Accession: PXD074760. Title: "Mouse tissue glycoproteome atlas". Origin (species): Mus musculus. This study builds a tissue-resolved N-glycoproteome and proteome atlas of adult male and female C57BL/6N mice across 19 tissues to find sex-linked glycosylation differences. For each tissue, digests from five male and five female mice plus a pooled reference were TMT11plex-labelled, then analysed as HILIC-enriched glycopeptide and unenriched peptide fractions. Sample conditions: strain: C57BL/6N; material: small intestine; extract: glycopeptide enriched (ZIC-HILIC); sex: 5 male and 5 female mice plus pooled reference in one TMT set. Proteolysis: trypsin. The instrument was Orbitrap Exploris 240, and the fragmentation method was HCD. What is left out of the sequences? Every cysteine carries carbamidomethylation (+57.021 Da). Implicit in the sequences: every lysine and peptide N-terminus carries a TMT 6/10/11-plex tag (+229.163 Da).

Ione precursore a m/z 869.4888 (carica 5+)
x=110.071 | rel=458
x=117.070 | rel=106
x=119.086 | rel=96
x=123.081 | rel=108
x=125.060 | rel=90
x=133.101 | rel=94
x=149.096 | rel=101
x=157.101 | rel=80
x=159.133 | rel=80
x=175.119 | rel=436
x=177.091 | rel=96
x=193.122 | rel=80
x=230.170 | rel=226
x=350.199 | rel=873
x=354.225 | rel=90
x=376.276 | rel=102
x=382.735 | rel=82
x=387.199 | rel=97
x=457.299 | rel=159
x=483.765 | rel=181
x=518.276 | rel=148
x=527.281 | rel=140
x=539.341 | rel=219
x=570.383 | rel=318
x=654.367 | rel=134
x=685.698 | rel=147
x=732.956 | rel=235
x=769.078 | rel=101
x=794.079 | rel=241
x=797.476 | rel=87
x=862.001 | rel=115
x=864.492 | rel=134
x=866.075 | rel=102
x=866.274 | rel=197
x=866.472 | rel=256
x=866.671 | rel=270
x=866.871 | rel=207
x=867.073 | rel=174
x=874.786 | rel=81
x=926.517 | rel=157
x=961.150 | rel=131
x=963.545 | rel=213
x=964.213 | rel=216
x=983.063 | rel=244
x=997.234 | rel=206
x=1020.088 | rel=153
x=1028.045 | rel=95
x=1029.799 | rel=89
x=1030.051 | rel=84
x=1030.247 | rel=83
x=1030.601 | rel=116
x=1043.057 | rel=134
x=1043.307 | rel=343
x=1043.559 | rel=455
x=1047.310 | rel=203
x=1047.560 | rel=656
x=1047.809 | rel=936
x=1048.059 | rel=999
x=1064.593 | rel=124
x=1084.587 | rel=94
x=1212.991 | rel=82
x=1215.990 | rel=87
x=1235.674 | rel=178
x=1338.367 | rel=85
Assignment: NIIHGSDSVESAEKEIHLWFKPEELIDYK 99%
Calculated monoisotopic mass: 4342.3661 Da
Mass error: +9.6 ppm
Matched intensity: 33%
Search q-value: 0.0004
Neutral mass: 4342.408 Da
What each peak is:
110.071  imm(H)
230.170  tag ion
354.225  b4^2
376.276  y1
382.735  b5^2
457.299  b2
483.765  b7^2
518.276  b8-H2O^2
527.281  b8^2
539.341  y2
570.383  b3
654.367  y3
685.698  b15^3
769.078  b17^3
866.075  prec-NH3^5
866.274  prec-NH3^5 M+1
866.472  prec-NH3^5 M+2
866.671  prec-NH3^5 M+3
963.545  y11^2
1020.088  y12^2
1028.045  b15^2
1064.593  y20^3
1084.587  b16^2
1212.991  y25^3
1235.674  y8